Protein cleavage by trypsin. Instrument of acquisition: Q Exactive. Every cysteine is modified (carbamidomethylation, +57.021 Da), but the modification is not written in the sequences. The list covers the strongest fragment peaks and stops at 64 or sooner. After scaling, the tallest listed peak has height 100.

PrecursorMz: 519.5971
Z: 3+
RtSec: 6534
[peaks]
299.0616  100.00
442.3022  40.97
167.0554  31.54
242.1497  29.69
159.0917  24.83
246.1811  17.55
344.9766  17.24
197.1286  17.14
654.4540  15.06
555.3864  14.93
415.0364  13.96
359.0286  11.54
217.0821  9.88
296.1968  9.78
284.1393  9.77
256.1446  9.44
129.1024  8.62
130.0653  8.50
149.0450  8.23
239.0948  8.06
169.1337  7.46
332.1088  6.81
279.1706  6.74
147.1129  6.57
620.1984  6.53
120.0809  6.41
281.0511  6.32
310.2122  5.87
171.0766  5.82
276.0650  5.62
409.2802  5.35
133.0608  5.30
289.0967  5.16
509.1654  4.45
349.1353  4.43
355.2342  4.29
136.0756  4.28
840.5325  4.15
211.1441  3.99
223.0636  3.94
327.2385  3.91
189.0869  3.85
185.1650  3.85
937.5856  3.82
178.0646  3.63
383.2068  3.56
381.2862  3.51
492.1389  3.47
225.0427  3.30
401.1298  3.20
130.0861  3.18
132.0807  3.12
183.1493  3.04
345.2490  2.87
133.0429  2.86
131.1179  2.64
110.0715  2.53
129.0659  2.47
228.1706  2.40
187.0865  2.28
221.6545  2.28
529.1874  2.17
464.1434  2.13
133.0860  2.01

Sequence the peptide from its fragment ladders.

The 3+ precursor at m/z 519.5971 corresponds to a neutral mass of 1555.769 Da.

Take water plus a proton (19.018) as the start and read the y series from the C-terminus:
y1 147.1129: +128.0951 = K
y2 246.1811: +99.0682 = V
y3 345.2490: +99.0679 = V
y4 442.3022: +97.0532 = P
y5 555.3864: +113.0842 = L/I
y6 654.4540: +99.0676 = V
y7 840.5325: +186.0785 = W
y8 937.5856: +97.0531 = P
The last y ion falls 619.19 short of MH+, which corresponds to a gap that this step does not resolve

b fragments, read from the N-terminus, starting with one proton (1.007):
b2 217.0821: +216.0748 = tentatively D + T, or E + S, order unknown
b3 332.1088: +115.0267 = D
b4 492.1389: +160.0301 = C(+57.02)
b5 620.1984: +128.0595 = Q

Partial sequence: {216.0748}DCQPWVLPVVK. Any L could be I.

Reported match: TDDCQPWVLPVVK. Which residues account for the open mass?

- TD: calculated 216.075, observed 216.0748
Peptide mass: 1555.770 Da (calculated).

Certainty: very strong, 99%
Marked peaks: [(442.3022, "y4"), (159.0917, "imm W"), (246.1811, "y2"), (654.4540, "y6"), (555.3864, "y5"), (217.0821, "b2"), (296.1968, "int(PVV)"), (129.1024, "y1-H2O"), (332.1088, "b3"), (147.1129, "y1"), (620.1984, "b5"), (310.2122, "int(VLP)"), (409.2802, "int(VLPV)"), (840.5325, "y7"), (327.2385, "y3-H2O"), (189.0869, "a2"), (937.5856, "y8"), (383.2068, "int(PWV)"), (492.1389, "b4"), (130.0861, "y1-NH3"), (345.2490, "y3"), (133.0429, "imm C(cam)"), (228.1706, "y2-H2O"), (221.6545, "y4++"), (464.1434, "a4")]